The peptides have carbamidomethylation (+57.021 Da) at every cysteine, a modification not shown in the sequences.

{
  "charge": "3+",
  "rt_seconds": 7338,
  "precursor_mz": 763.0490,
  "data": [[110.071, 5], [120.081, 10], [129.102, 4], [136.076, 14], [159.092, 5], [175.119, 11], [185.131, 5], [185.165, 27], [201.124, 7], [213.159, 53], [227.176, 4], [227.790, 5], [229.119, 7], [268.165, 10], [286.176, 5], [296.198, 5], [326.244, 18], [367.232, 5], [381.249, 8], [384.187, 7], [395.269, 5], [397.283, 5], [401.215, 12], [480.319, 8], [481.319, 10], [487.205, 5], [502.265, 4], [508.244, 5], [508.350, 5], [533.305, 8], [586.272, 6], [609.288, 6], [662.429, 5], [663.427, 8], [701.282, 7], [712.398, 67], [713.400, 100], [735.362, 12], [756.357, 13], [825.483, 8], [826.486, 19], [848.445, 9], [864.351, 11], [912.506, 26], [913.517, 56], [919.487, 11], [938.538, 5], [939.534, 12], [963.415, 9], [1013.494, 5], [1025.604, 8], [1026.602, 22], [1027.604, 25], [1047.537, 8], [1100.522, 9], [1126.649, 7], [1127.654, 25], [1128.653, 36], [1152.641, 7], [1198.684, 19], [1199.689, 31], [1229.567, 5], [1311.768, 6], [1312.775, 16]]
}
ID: VEEEVINDQALQALSDSLGTR
ID confidence: 0.90
Also possible: none
Modified residues: none; Monoisotopic mass: 2286.1339 Da; Precursor mass error: -3.8 ppm; Bond coverage: 9 of 20; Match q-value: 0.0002; Organism: Mus musculus; Neutral mass: 2286.125 Da; Order not shown by the fragments: V1-E2, I6-L11, S15-D16, S17-T20
What each peak is:
175.119 y1+
201.124 a2+
229.119 b2+
487.205 b4+
533.305 y5+
586.272 b5+
735.362 y7+
848.445 y8+
919.487 y9+
1047.537 y10+
Apparently also in the isolation window: VLLATLSIPITPER (2+), giving b2+ 213.159, b3+ 326.244, b4+ 397.283, y3+ 401.215, y4+ 502.265, y6+ 712.398, y7+ 825.483, y9+ 1025.604, y10+ 1126.649

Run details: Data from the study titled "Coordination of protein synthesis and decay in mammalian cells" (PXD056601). This one is from Mus musculus. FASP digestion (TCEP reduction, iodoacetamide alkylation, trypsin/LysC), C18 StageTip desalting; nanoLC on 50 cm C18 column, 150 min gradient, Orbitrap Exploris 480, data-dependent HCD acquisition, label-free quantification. For digestion, trypsin was used. Acquisition: HCD on Orbitrap Exploris 480.